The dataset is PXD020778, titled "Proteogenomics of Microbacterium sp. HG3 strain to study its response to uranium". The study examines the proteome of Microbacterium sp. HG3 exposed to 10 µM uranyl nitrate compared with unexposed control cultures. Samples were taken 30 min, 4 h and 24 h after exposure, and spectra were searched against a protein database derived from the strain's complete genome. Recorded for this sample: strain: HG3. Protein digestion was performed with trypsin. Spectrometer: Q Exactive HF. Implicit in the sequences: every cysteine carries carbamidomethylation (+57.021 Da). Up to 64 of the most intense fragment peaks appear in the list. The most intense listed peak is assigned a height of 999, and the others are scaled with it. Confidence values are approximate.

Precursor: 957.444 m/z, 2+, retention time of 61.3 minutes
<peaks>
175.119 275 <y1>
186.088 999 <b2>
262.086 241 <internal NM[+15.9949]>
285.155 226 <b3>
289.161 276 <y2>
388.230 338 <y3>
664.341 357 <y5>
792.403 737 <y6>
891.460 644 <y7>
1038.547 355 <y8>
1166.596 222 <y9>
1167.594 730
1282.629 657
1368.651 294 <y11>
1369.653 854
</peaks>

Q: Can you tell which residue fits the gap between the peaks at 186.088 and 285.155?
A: The step is 99.067; valine (V) has residue mass 99.068 and matches it.

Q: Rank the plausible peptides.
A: ANVNM[+15.9949]SDQFVQFEVNR
Conf.: 0.99
Could also be: none close

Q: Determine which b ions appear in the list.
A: b2 and b3.